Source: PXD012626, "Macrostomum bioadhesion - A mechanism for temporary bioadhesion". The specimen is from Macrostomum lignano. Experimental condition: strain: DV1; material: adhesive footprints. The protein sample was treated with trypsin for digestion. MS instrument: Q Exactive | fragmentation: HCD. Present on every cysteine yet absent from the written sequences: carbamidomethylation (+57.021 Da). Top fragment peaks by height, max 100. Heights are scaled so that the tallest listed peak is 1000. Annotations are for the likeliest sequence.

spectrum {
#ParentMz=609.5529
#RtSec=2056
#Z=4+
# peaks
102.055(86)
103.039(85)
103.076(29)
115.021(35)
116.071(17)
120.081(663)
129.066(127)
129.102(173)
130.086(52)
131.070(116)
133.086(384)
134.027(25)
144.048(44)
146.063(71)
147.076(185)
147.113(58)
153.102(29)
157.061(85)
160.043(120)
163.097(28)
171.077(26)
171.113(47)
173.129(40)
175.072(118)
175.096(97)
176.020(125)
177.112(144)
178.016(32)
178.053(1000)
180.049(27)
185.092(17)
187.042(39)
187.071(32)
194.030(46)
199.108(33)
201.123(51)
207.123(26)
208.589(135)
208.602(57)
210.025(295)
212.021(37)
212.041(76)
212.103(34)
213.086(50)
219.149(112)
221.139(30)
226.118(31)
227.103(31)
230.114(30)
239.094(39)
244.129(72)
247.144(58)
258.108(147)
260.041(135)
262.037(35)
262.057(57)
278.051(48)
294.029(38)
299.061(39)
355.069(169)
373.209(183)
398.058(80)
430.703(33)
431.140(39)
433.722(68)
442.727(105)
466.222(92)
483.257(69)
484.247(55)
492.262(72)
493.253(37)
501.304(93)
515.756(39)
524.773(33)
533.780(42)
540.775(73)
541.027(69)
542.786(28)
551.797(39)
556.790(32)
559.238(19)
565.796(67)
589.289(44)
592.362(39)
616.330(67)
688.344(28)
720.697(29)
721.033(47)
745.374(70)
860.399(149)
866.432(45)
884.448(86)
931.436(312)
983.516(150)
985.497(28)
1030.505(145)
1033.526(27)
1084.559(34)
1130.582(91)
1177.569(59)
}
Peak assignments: 147.11: y1 | 373.21: y3 | 501.30: y4 | 616.33: y5 | 745.37: y6 | 860.40: y7 | 430.70: y7²⁺ | 931.44: y8 | 466.22: y8²⁺ | 1030.51: y9 | 515.76: y9²⁺ | 1177.57: y10 | 589.29: y10²⁺ | 540.78: y19⁴⁺ | 175.07: b2 | 129.10: y1-H2O | 130.09: y1-NH3 | 157.06: b2-H2O | 258.11: b3-H2O | 147.08: a2 | 431.14: internal ADED | 102.06: E immonium | 120.08: F immonium | 541.03: y19⁴⁺ 13C
Rank 1: SSTPDSVREVTVFVADEDKPEK
Match probability: 0.99
Elemental formula: C104H167N27O40
Theoretical neutral mass: 2434.1864 Da
Intensity explained: 34%
Residues the ladder does not order: P4-V12, P20-E21